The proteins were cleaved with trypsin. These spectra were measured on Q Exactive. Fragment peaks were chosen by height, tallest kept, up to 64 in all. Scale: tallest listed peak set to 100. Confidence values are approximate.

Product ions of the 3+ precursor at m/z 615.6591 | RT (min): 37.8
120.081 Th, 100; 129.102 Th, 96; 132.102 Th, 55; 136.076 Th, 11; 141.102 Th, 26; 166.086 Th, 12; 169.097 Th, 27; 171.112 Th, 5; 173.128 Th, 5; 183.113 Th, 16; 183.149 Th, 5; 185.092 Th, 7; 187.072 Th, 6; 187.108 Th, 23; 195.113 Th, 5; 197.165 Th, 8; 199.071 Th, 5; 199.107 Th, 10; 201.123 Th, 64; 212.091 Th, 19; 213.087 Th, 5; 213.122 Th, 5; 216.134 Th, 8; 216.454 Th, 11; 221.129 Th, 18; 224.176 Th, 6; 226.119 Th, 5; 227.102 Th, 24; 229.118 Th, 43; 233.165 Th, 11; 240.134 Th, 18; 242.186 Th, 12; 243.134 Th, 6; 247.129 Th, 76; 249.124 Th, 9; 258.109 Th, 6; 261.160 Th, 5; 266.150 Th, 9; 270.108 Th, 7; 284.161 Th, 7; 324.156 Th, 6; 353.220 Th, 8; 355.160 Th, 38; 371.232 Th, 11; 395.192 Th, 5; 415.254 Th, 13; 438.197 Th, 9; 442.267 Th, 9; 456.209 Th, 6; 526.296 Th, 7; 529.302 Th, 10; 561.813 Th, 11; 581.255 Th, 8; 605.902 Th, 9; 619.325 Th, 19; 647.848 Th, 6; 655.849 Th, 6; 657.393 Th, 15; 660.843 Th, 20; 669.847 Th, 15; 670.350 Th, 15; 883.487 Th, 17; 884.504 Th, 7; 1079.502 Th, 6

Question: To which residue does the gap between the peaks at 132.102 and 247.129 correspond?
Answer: A gap of 115.027 fits aspartate (D), residue mass 115.027.

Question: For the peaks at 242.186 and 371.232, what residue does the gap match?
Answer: The gap amounts to 129.046; the matching residue is glutamate (E) at residue mass 129.043.

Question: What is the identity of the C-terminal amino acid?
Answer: Leucine or isoleucine, L/I.

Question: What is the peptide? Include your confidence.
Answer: KLEASKPEPAADTFLDL (0.99)

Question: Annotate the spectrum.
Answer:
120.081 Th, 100 imm(F); 129.102 Th, 96 n/a; 132.102 Th, 55 y1; 136.076 Th, 11 n/a; 141.102 Th, 26 int(PA-CO); 166.086 Th, 12 n/a; 169.097 Th, 27 int(PA); 171.112 Th, 5 n/a; 173.128 Th, 5 n/a; 183.113 Th, 16 n/a; 183.149 Th, 5 n/a; 185.092 Th, 7 n/a; 187.072 Th, 6 int(AD); 187.108 Th, 23 n/a; 195.113 Th, 5 n/a; 197.165 Th, 8 n/a; 199.071 Th, 5 n/a; 199.107 Th, 10 int(PE-CO); 201.123 Th, 64 n/a; 212.091 Th, 19 n/a; 213.087 Th, 5 n/a; 213.122 Th, 5 b4-NH3(2+); 216.134 Th, 8 int(SK); 216.454 Th, 11 n/a; 221.129 Th, 18 int(TF-CO); 224.176 Th, 6 b2-H2O; 226.119 Th, 5 n/a; 227.102 Th, 24 int(PE); 229.118 Th, 43 y2-H2O; 233.165 Th, 11 int(FL-CO); 240.134 Th, 18 int(PAA); 242.186 Th, 12 b2; 243.134 Th, 6 int(LE); 247.129 Th, 76 y2; 249.124 Th, 9 int(TF); 258.109 Th, 6 int(AAD); 261.160 Th, 5 int(FL); 266.150 Th, 9 n/a; 270.108 Th, 7 n/a; 284.161 Th, 7 n/a; 324.156 Th, 6 int(PEP); 353.220 Th, 8 b3-H2O; 355.160 Th, 38 int(PAAD); 371.232 Th, 11 b3; 395.192 Th, 5 int(PEPA); 415.254 Th, 13 n/a; 438.197 Th, 9 n/a; 442.267 Th, 9 b4; 456.209 Th, 6 int(PAADT); 526.296 Th, 7 b10(2+); 529.302 Th, 10 b5; 561.813 Th, 11 b11(2+); 581.255 Th, 8 int(PEPAAD); 605.902 Th, 9 n/a; 619.325 Th, 19 b12(2+); 647.848 Th, 6 n/a; 655.849 Th, 6 n/a; 657.393 Th, 15 b6; 660.843 Th, 20 b13-H2O(2+); 669.847 Th, 15 b13(2+); 670.350 Th, 15 b13(2+) 13C; 883.487 Th, 17 b8; 884.504 Th, 7 n/a; 1079.502 Th, 6 n/a

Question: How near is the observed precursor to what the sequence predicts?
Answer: With a calculated m/z of 615.6595, the error comes to -0.7 ppm.

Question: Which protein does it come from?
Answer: 60S ribosomal protein (AA0117_g3753, A0A177DWF9, Alternaria alternata), residues 351 to 367.

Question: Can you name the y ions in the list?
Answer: y1 and y2.